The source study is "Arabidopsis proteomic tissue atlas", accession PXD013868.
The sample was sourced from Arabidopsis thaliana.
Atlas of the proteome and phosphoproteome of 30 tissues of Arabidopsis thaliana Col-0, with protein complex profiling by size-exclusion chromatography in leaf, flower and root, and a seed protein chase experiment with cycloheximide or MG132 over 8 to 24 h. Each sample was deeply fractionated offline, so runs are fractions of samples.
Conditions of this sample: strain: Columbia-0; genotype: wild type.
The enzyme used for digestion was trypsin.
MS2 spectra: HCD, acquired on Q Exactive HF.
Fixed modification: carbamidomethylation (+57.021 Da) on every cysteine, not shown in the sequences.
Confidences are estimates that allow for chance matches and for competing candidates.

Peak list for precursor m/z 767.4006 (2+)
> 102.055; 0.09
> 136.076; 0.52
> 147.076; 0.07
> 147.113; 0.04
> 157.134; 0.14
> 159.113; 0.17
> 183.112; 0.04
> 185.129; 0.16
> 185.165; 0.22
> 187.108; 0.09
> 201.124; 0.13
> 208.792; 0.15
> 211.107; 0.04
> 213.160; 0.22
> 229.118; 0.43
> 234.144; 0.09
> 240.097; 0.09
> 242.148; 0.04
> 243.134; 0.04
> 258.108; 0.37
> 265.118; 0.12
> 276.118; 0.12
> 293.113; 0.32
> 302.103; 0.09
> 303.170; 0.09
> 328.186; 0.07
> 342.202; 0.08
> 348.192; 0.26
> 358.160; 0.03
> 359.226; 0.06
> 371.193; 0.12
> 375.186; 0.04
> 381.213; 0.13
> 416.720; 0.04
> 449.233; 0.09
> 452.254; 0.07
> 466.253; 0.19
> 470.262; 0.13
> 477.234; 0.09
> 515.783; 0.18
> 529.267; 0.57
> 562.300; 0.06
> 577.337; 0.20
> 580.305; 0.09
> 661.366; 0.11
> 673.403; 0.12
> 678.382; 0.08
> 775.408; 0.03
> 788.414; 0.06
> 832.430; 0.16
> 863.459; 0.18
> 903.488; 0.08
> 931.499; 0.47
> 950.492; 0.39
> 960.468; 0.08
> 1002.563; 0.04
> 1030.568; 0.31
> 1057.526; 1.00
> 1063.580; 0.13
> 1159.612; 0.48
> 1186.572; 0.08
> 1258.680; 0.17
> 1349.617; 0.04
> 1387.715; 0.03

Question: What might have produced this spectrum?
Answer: RYEIVNGVVEVEGA (confidence 0.99)

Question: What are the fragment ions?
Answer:
* 136.08 = imm Y
* 1159.61 = b10
* 931.50 = b8
* 258.11 = y3-H2O
* 1030.57 = b9
* 466.25 = b8++
* 515.78 = b9++
* 1258.68 = b11
* 832.43 = b7
* 276.12 = y3
* 661.37 = b5
* 102.06 = imm E
* 580.31 = b10++
* 342.20 = internal-EIV
* 147.08 = y2
* 328.19 = internal-VVE
* 562.30 = b4
* 416.72 = b7++
* 375.19 = y4
* 1387.72 = b12
* 775.41 = b6
* 358.16 = internal-EVE

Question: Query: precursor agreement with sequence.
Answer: The calculated m/z comes out at 767.3990, for an error of +2.1 ppm.

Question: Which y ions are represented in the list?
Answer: y2, y3 and y4.